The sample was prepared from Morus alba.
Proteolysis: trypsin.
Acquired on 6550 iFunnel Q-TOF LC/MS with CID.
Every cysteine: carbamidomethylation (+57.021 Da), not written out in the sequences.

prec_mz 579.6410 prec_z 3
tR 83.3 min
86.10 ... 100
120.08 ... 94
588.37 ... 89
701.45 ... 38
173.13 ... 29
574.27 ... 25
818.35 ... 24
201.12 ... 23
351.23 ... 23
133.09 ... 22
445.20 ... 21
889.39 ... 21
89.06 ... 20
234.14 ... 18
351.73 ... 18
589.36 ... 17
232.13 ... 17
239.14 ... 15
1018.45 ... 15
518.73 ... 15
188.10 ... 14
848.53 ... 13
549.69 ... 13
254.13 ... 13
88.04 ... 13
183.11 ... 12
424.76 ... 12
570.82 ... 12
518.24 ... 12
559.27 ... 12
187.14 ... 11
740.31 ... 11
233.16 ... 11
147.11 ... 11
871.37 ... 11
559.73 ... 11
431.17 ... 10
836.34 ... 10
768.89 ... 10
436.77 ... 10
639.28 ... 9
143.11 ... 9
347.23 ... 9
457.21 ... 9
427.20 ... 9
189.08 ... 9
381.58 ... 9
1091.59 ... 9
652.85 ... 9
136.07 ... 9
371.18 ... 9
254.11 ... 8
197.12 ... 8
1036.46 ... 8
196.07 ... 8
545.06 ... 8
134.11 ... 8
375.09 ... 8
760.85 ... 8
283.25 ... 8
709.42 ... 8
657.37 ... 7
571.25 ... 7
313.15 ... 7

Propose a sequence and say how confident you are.
TVDTTGAGDAFIGALLSK [secure]

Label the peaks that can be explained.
[(86.10, "imm L/I"), (88.04, "imm D"), (120.08, "imm F"), (147.11, "y1+"), (173.13, "a2+"), (183.11, "b2-H2O+"), (201.12, "b2+"), (234.14, "y2+"), (347.23, "y3+"), (351.23, "y7++"), (424.76, "y8++"), (518.24, "b5+"), (588.37, "y6+"), (701.45, "y7+"), (768.89, "y16++"), (818.35, "b9+"), (848.53, "y8+"), (871.37, "b10-H2O+"), (889.39, "b10+"), (1018.45, "b11-H2O+"), (1036.46, "b11+"), (1091.59, "y11+")]

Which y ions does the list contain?
y1, y2, y3, y6, y7, y8, y11 and y16.